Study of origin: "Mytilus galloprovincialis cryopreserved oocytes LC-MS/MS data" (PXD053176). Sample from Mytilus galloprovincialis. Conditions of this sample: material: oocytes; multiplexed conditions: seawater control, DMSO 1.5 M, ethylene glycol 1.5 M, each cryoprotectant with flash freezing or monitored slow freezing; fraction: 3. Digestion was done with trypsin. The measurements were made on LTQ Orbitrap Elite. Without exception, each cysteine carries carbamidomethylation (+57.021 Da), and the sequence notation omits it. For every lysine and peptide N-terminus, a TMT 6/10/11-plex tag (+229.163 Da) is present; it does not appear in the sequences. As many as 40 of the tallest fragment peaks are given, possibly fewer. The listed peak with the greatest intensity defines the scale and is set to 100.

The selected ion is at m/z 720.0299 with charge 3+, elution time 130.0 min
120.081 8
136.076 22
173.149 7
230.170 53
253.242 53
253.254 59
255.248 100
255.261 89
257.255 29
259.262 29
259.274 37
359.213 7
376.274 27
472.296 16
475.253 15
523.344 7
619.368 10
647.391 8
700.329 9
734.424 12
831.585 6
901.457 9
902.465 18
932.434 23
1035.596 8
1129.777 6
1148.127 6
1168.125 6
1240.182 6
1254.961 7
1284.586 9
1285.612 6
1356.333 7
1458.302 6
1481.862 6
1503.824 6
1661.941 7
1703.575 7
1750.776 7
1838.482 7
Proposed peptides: {"MNINDDYTDISGDVK": 0.90}
Intensity explained: 21%
Bonds covered: 5 of 14
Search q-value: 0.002
Taxon: Mytilus galloprovincialis
Observed mass: 2157.068 Da
Order taken from the database: M1-N2, I3-D6, Y7-I10, G12-V14
Ions assigned: 136.076 is immonium Y | 230.170 is intact tag | 376.274 is y1 | 475.253 is b2 | 647.391 is y4 | 734.424 is y5 | 932.434 is b6